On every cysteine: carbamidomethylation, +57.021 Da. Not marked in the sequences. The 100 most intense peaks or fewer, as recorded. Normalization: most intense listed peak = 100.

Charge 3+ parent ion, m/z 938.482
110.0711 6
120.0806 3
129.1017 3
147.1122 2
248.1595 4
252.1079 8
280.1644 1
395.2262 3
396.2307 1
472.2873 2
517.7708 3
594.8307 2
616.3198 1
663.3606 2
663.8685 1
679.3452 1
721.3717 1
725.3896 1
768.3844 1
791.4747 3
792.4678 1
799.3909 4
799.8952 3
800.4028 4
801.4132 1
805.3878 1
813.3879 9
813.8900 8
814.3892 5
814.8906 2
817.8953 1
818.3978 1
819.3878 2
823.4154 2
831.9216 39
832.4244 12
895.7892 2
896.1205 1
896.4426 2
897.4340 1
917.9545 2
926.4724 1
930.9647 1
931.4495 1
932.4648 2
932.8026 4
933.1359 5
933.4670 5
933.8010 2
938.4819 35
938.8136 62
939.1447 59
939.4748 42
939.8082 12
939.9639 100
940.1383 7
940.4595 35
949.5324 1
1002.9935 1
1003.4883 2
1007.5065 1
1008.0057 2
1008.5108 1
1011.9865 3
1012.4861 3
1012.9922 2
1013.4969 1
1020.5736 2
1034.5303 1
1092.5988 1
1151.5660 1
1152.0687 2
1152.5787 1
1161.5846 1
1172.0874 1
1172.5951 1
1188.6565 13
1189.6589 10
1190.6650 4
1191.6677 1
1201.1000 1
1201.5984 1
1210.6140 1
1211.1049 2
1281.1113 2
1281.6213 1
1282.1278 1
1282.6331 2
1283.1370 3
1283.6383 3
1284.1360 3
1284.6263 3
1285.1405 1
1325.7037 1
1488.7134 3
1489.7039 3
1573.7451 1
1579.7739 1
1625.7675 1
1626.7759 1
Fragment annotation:
147.1122 y1 +K
248.1595 y2 +T
395.2262 y3 +F
949.5324 y9
1020.5736 y10 +A
1188.6565 y12 +PA
594.8307 y12++
1325.7037 y13 +H
663.3606 y13++
1007.5065 y19++
472.2873 b5
679.3452 b13++
1488.7134 b14 +M
1625.7675 b15 +H
813.3879 b15++
897.4340 b17++ +PA
1011.9865 b20++ +ASA
129.1017 y1-H2O
1002.9935 b20-H2O++
1151.5660 b23-H2O++
1201.1000 b24-H2O++
932.4648 parent-H2O+++
932.8026 parent-NH3+++
938.4819 parent+++
110.0711 imm(H)
120.0806 imm(F)
396.2307 y3 isotope
663.8685 y13++ isotope
813.8900 b15++ isotope
814.3892 b15++ 2nd isotope
814.8906 b15++ 3rd isotope
933.1359 parent-NH3+++ isotope
933.4670 parent-NH3+++ 2nd isotope
933.8010 parent-NH3+++ 3rd isotope
938.8136 parent+++ isotope
939.1447 parent+++ 2nd isotope
939.4748 parent+++ 3rd isotope
1003.4883 b20-H2O++ isotope
1008.0057 y19++ isotope
1008.5108 y19++ 2nd isotope
1012.4861 b20++ isotope
1012.9922 b20++ 2nd isotope
1013.4969 b20++ 3rd isotope
1152.0687 b23-H2O++ isotope
1152.5787 b23-H2O++ 2nd isotope
1189.6589 y12 isotope
1190.6650 y12 2nd isotope
1191.6677 y12 3rd isotope
1201.5984 b24-H2O++ isotope
1489.7039 b14 isotope
1626.7759 b15 isotope
Putative peptide: KGTGKEQAPLEMSMHPAASAPLSVFTK
Estimated probability: 99%
PTMs: none
Formula: C123H201N33O38S2
Bonds covered: 11 of 26
Order not shown by the fragments: K1-K5, E6-A8, P9-S13, P16-A17, S19-A20, P21-V24

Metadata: The sample material stems from Homo sapiens. Protein digestion was performed with trypsin. Fragmentation was carried out by HCD.